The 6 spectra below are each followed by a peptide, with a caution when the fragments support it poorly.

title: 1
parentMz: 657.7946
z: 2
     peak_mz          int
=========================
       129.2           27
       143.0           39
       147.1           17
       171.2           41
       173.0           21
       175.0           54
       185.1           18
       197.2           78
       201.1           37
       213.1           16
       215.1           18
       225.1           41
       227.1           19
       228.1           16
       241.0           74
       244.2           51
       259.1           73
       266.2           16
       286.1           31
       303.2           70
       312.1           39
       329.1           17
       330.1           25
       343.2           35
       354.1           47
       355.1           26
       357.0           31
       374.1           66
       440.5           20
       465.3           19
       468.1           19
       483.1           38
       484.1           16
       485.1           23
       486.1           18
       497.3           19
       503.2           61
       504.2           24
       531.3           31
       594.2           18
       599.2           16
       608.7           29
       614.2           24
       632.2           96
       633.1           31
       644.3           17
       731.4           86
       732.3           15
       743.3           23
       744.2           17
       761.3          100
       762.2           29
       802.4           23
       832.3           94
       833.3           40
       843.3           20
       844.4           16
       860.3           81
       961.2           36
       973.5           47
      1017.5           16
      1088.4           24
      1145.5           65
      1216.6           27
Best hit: [-17.0265]-QLEEAEEEAQR
Reliability: very high
Formula: C53H83N15O24 | Explained intensity: 43% | Protein match: Myosin-9 (Myh9, Q62812) | Stretches of unproven order: Q1-L2
Interpreted peaks: 175.0 -> y_1, 303.2 -> y_2, 374.1 -> y_3, 503.2 -> y_4, 632.2 -> y_5, 761.3 -> y_6, 832.3 -> y_7, 961.2 -> y_8, 225.1 -> b_2, 354.1 -> b_3, 483.1 -> b_4, 485.1 -> y_4-H2O, 614.2 -> y_5-H2O, 743.3 -> y_6-H2O, 465.3 -> b_4-H2O, 197.2 -> a_2, 484.1 -> b_4 M+1, 504.2 -> y_4 M+1, 633.1 -> y_5 M+1, 762.2 -> y_6 M+1, 833.3 -> y_7 M+1

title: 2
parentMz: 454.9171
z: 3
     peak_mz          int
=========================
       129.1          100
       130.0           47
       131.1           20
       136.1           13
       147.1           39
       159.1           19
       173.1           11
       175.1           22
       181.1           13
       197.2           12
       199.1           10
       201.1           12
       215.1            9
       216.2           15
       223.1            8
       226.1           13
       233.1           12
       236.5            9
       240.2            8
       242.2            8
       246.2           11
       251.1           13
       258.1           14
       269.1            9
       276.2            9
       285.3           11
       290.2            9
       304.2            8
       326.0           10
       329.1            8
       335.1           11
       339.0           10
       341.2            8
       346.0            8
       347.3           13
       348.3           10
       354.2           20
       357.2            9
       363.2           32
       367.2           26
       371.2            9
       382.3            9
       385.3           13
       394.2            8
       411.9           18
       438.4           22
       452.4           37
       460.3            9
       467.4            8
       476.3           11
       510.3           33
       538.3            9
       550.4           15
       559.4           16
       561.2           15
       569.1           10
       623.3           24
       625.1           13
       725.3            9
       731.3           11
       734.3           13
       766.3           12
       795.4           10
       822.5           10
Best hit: [-18.0106]-EDSVKPGAHLTVK
Reliability: very high
Formula: C60H99N17O19 | Explained intensity: 33% | Protein match: Heterogeneous nuclear ribonucleoprotein A3 (Hnrnpa3, Q6URK4) | Stretches of unproven order: E1-D2, S3-K5, G7-A8
Interpreted peaks: 147.1 -> y_1, 246.2 -> y_2, 347.3 -> y_3, 460.3 -> y_4, 725.3 -> y_7, 363.2 -> y_7++, 822.5 -> y_8, 411.9 -> y_8++, 569.1 -> y_11++, 766.3 -> b_8, 452.4 -> b_9++, 559.4 -> b_11++, 129.1 -> y_1-H2O, 199.1 -> a_2

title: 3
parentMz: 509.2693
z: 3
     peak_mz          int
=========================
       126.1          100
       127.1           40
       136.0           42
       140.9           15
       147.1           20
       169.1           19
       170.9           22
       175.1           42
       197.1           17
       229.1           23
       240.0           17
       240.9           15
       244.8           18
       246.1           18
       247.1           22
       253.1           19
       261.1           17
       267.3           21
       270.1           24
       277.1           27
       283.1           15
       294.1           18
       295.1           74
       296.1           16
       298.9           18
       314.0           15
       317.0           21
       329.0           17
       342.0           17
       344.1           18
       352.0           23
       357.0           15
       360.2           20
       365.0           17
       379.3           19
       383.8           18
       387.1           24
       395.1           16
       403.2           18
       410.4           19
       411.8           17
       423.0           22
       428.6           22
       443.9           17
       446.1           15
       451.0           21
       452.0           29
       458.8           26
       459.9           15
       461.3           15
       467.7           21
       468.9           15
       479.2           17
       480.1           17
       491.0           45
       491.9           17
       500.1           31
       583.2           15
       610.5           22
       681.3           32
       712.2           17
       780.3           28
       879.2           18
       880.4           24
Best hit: M[+15.9949]FGVPVVVAMNAFK
Reliability: very high
Formula: C71H112N16O17S2 | Explained intensity: 18% | Protein match: C-1-tetrahydrofolate synthase, cytoplasmic (Mthfd1, P27653) | Stretches of unproven order: M1-F2, V4-V7, N11-A12
Interpreted peaks: 147.1 -> y_1, 294.1 -> y_2, 479.2 -> y_4, 681.3 -> y_6, 780.3 -> y_7, 295.1 -> b_2, 352.0 -> b_3, 458.8 -> b_9++, 277.1 -> b_2-H2O or y_2-NH3

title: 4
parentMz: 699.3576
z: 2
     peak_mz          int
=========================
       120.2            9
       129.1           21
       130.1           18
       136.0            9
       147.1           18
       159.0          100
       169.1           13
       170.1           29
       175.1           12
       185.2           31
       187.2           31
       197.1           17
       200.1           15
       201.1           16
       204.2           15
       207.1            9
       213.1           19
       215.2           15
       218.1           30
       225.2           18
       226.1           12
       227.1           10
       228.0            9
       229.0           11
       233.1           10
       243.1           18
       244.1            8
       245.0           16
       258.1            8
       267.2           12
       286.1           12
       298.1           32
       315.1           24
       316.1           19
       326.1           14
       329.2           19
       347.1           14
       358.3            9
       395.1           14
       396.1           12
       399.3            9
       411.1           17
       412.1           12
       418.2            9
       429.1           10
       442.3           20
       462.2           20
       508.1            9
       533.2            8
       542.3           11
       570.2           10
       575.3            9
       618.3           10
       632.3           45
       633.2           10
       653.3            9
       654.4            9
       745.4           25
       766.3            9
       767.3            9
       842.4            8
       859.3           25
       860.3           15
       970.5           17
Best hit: [-17.0265]-QIWQNLGLDEAK
Reliability: very high
Formula: C63H96N16O20 | Explained intensity: 46% | Protein match: Alanine--tRNA ligase, cytoplasmic (Aars1, P50475) | Stretches of unproven order: Q1-I2
Interpreted peaks: 147.1 -> y_1, 218.1 -> y_2, 347.1 -> y_3, 462.2 -> y_4, 575.3 -> y_5, 632.3 -> y_6, 745.4 -> y_7, 859.3 -> y_8, 225.2 -> b_2, 411.1 -> b_3, 653.3 -> b_5, 766.3 -> b_6, 129.1 -> y_1-H2O, 200.1 -> y_2-H2O, 201.1 -> y_2-NH3, 329.2 -> y_3-H2O, 842.4 -> y_8-NH3, 970.5 -> y_9-NH3, 207.1 -> b_2-H2O, 197.1 -> a_2, 159.0 -> imm W, 633.2 -> y_6 M+1, 860.3 -> y_8 M+1

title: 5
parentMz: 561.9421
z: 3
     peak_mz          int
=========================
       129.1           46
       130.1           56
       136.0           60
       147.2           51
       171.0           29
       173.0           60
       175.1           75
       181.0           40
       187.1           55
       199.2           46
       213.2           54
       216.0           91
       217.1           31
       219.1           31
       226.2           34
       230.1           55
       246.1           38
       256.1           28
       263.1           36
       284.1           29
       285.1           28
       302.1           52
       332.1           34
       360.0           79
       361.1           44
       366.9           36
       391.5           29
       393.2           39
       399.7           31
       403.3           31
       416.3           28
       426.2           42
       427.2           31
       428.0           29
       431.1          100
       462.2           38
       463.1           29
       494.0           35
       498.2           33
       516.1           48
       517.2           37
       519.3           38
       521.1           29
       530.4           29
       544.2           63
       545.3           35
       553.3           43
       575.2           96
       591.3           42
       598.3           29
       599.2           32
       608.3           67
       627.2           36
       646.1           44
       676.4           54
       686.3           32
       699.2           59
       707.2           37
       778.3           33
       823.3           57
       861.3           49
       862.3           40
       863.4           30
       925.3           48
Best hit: SQPDM[+15.9949]AIM[+15.9949]AVNTFVK
Reliability: very high
Formula: C72H118N18O24S2 | Explained intensity: 20% | Protein match: AP-1 complex subunit beta-1 (Ap1b1, P52303) | Stretches of unproven order: S1-Q2, D4-M5, A6-I7, N11-T12
Interpreted peaks: 147.2 -> y_1, 246.1 -> y_2, 393.2 -> y_3, 608.3 -> y_5, 707.2 -> y_6, 778.3 -> y_7, 925.3 -> y_8, 686.3 -> y_12++, 216.0 -> b_2, 575.2 -> b_5, 646.1 -> b_6 or b_12++

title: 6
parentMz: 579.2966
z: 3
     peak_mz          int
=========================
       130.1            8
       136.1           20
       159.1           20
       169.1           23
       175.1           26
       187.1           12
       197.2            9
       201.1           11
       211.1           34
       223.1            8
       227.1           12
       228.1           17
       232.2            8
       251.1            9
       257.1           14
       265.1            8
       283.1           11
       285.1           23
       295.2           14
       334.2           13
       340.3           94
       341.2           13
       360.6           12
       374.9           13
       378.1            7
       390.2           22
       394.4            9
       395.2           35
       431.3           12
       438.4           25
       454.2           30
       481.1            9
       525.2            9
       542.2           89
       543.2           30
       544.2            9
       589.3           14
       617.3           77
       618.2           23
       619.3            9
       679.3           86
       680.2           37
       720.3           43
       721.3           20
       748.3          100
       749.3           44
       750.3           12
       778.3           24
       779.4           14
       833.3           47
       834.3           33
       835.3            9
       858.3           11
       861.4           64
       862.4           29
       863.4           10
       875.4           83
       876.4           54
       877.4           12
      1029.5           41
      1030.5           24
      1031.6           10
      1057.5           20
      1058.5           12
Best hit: not identified

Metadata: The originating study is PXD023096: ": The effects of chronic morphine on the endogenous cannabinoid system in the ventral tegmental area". The sample originates from Rattus norvegicus. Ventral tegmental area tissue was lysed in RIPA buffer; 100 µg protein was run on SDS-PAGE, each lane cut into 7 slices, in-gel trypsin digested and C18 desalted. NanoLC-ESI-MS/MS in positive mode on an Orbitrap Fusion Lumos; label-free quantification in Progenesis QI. MS used: Orbitrap Fusion Lumos. Fragments were measured at unit resolution, so match them within 0.5 m/z.